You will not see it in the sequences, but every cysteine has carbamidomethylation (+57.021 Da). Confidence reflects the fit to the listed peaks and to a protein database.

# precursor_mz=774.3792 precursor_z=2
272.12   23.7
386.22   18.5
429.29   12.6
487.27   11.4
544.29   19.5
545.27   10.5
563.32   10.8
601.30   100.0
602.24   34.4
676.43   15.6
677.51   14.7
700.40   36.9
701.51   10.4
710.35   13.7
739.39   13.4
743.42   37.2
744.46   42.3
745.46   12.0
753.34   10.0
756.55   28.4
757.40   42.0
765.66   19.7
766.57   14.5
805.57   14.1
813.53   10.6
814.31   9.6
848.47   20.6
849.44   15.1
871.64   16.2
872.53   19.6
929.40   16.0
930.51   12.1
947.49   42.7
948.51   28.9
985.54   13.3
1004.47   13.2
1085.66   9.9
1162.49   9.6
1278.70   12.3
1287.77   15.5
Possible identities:
1. M(ox)IDSGSQIVGGTNPR | 0.99
Modified residues: oxidation on M1
Calculated monoisotopic mass: 1546.7410 Da
Error: +1.9 ppm
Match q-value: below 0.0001
From protein: Succinate--CoA ligase [ADP-forming] subunit alpha (sucD, U1EX27)
Species: Cutibacterium granulosum
Observed mass: 1546.744 Da
Peaks accounted for: [(272.12, "y2"), (386.22, "y3"), (487.27, "y4"), (544.29, "y5"), (601.30, "y6"), (700.40, "y7"), (813.53, "y8"), (1085.66, "y11"), (1287.77, "y13"), (848.47, "b8"), (947.49, "b9"), (1004.47, "b10"), (1162.49, "b12"), (929.40, "b9-H2O"), (765.66, "precursor-H2O^2"), (602.24, "y6 M+1"), (701.51, "y7 M+1"), (930.51, "b9-H2O M+1"), (948.51, "b9 M+1")]

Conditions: The sample comes from Cutibacterium granulosum DSM 20700. Peptides were generated by digestion with trypsin. Spectra from Orbitrap Fusion Lumos, fragmentation method CID. Fragments were measured at unit resolution, so match them within 0.5 m/z.